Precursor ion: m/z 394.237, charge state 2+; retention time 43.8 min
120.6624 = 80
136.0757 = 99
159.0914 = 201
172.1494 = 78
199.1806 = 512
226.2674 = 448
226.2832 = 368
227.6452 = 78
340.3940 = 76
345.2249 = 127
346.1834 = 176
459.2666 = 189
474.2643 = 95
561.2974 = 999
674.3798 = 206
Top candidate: LISELGR
Confidence: 99%
Runners-up: none close
PTMs: none; Theoretical neutral mass: 786.4600 Da; Matched intensity: 52%; Bond coverage: 4 of 6; Precursor neutral mass: 786.459 Da; Stretches of unproven order: L5-R7
Peak labels: 199.1806 = a2; 345.2249 = y3; 474.2643 = y4; 561.2974 = y5; 674.3798 = y6

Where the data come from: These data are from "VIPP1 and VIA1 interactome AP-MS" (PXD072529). The study's record names Synechocystis sp. PCC 6803 and Chlamydomonas reinhardtii. Conditions of this sample: extract: co-immunoprecipitation eluate, in-gel trypsin digest. Protease used: trypsin. Precursor fragmentation: HCD.